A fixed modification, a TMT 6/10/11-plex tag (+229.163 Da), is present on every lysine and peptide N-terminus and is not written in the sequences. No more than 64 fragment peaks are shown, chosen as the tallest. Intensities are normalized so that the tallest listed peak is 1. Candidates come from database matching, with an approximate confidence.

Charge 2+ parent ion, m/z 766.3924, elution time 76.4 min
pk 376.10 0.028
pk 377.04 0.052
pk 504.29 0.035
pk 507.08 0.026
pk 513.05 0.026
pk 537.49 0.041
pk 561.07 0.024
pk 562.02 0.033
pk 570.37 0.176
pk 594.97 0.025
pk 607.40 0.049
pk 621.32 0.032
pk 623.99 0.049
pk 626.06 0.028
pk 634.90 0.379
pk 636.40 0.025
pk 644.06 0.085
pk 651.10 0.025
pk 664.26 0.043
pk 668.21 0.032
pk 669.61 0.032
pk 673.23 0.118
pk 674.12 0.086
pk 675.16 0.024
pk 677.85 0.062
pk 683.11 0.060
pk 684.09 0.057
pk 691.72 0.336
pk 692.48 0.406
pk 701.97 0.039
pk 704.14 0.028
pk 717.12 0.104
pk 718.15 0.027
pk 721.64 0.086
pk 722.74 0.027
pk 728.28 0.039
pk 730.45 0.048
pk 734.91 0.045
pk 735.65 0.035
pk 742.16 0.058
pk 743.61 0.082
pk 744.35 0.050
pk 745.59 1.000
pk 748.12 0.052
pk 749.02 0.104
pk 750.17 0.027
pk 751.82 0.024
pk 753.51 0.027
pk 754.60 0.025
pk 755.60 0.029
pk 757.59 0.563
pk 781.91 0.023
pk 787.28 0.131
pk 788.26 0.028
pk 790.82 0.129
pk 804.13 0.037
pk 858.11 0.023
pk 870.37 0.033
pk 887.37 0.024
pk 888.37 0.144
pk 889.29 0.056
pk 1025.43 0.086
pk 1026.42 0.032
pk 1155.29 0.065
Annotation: 507.08 y4+, 644.06 y5+ +H, 858.11 y7+ +LT, 1155.29 y10+ +PSL, 377.04 b1+ +F, 561.07 b3+ +PS, 787.28 b5+ +LL, 888.37 b6+ +T, 1025.43 b7+ +H, 570.37 b8++ +N, 634.90 b9++ +E, 691.72 b10++ +N, 626.06 y5-H2O+, 870.37 b6-H2O+, 757.59 p-H2O++, 788.26 b5+ isotope, 889.29 b6+ isotope, 1026.42 b7+ isotope
Matches:
1. FPSLLTHNENM, 99%
Modified residues: only the fixed ones
Calculated mass: 1530.7704 Da
Mass error: -0.1 ppm
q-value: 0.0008
Protein: Large ribosomal subunit protein uL1 (RPL10A, P62906)
Organism: Homo sapiens
Observed mass: 1530.770 Da
Order not shown by the fragments: P2-S3

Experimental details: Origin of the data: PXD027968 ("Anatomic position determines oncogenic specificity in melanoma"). Sample organism: Homo sapiens. The study asks why CRKL amplification drives acral melanoma and identifies CRKL interaction partners by immunoprecipitation mass spectrometry. A melanoma cell line overexpressing V5-tagged CRKL was compared with one overexpressing untagged CRKL, with anti-V5 pull-downs in replicates combined into one TMT11-plex set. Digestion of the proteins employed trypsin. Precursors were fragmented using CID; instrument: Orbitrap Fusion Lumos. Fragment masses are of low resolution, good to about 0.5 m/z.